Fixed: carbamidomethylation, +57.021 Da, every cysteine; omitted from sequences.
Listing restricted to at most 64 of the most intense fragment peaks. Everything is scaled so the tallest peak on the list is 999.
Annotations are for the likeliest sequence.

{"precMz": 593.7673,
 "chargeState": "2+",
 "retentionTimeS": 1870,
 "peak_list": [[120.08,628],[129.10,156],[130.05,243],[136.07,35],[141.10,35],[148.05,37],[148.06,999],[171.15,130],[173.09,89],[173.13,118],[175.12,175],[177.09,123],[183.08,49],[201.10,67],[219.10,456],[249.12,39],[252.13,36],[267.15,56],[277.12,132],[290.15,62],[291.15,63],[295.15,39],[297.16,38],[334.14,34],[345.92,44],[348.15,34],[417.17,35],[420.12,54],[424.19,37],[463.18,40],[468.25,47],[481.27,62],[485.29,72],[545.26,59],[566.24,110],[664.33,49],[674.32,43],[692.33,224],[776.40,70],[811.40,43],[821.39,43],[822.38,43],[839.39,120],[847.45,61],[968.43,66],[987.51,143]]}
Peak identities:
y1 148.06
y2 219.10
b5 545.26
b6 692.33
b7 839.39
b8 968.43
y1-H2O 130.05
b6-H2O 674.32
b7-H2O 821.39
a6 664.33
a7 811.40
int. EF-CO 249.12
int. FF-CO 267.15
int. EF 277.12
int. FF 295.15
int. GEF 334.14
int. FEA 348.15
int. EFF 424.19
int. EGEF 463.18
imm. F 120.08
Suggested sequence: KTEGEFFEAE [0.99]
Precursor error: +0.9 ppm | Matched intensity: 63%

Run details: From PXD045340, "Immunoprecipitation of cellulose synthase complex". The sample is from Arabidopsis thaliana. Protein digestion was performed with trypsin. Mass spectrometer Q Exactive, fragmentation HCD.